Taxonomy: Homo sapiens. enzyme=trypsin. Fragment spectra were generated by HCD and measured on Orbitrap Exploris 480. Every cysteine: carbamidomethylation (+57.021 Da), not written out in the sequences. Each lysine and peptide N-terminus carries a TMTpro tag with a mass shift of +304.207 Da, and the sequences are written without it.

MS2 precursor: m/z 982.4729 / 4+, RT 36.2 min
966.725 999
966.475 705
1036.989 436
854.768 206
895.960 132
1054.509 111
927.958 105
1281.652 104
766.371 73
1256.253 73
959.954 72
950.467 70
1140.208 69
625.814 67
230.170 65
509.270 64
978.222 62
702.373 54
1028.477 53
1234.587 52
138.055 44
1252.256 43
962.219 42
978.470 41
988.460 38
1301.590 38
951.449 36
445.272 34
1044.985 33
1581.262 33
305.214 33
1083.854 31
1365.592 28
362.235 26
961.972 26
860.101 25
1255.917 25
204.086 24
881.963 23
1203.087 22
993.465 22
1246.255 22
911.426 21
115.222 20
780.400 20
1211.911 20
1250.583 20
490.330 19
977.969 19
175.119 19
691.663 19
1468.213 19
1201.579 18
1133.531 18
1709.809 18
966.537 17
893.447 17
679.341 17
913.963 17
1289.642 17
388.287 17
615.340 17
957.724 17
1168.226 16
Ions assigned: y1 175.119, whole tag 305.214, b1 362.235, b2-64 445.272, b2 509.270, b4-64 615.340, y13(2+) 625.814, b4 679.341, y22(3+) 691.663, b5-64 702.373, b5 766.371, y8 780.400, y24(3+) 854.768, y19(2+) 911.426, b14(2+) 927.958, y10 950.467, y20(2+) 959.954, prec-64(4+) 966.475, prec-64(4+) 13C 966.725, prec-18(4+) 977.969, prec-17(4+) 978.222, prec-17(4+) 13C 978.470, y21(2+) 988.460, b8 993.465, y22-17(2+) 1028.477, y22(2+) 1036.989, y31(3+) 1054.509, y34(3+) 1140.208, y24(2+) 1281.652, b12-64 1301.590, b12 1365.592, y31(2+) 1581.262, y34(2+) 1709.809
Leading candidate: GM(ox)P(ox)GSP(ox)GGP(ox)GSDGKPGPP(ox)GSQGESGRP(ox)GPP(ox)GPSGPR (35%) / other (65%)